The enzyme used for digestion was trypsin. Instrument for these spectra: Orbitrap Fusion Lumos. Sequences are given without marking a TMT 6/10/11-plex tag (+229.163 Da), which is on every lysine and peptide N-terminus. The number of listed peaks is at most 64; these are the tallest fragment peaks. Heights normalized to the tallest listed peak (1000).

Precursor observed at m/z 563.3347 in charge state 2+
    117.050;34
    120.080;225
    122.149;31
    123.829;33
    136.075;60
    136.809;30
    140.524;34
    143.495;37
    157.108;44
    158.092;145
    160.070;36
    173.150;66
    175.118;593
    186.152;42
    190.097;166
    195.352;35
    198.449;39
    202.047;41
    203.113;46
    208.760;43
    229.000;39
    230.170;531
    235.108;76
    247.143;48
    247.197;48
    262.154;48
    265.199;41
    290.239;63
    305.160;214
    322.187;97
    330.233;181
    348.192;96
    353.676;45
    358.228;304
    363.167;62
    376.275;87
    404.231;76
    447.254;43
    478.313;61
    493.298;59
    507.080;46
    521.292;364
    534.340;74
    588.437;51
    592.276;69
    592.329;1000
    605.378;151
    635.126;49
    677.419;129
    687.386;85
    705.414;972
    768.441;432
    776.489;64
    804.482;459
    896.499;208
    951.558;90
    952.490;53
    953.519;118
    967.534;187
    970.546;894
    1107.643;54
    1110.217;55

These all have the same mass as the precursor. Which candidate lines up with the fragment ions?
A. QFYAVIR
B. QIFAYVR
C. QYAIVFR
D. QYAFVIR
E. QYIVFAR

Option C. Matches among the b and y ions: 4 for A, 4 for B, 11 for C, 8 for D and 6 for E.

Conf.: firm, 99%
Peak labels: {"175.118": "y1", "322.187": "y2", "534.340": "y4", "605.378": "y5", "768.441": "y6", "358.228": "b1", "521.292": "b2", "592.329": "b3", "705.414": "b4", "804.482": "b5", "951.558": "b6", "157.108": "y1-H2O", "158.092": "y1-NH3", "305.160": "y2-NH3", "404.231": "y3-NH3", "330.233": "a1", "493.298": "a2", "677.419": "a4", "776.489": "a5", "235.108": "internal YA", "247.143": "internal VF", "348.192": "internal YAI", "120.080": "immonium F", "136.075": "immonium Y", "230.170": "whole tag"}